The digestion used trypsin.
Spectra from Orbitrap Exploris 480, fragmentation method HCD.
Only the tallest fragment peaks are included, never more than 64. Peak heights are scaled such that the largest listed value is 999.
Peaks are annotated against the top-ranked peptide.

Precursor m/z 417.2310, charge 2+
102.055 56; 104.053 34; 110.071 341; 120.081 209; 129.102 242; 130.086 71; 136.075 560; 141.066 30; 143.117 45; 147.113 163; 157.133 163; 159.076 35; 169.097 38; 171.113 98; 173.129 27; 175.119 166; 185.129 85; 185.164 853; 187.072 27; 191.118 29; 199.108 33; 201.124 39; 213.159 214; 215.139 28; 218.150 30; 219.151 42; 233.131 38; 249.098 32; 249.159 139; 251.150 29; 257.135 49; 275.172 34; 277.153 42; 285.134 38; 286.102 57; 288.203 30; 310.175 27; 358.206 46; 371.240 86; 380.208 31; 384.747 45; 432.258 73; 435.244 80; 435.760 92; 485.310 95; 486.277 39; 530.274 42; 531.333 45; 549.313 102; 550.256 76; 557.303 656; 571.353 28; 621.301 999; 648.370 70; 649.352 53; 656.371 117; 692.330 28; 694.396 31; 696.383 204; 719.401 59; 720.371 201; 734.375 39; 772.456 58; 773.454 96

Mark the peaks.
175.12 (y1), 288.20 (y2), 435.24 (y3), 621.30 (y5), 720.37 (y6), 213.16 (b2), 371.24 (y3-CH4SO), 557.30 (y5-CH4SO), 656.37 (y6-CH4SO), 185.16 (a2), 104.05 (imm(M))

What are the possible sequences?
LVADM[Oxidation]IR
Confidence in the match: high

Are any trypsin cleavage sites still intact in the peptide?
None.

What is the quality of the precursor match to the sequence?
Theory gives m/z 417.2311; the error is then -0.3 ppm.

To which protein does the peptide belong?
Large ribosomal subunit protein uL22 (rplV, Q8A481, Bacteroides thetaiotaomicron), residues 36 to 42; it is shared, with other genes numbering 2.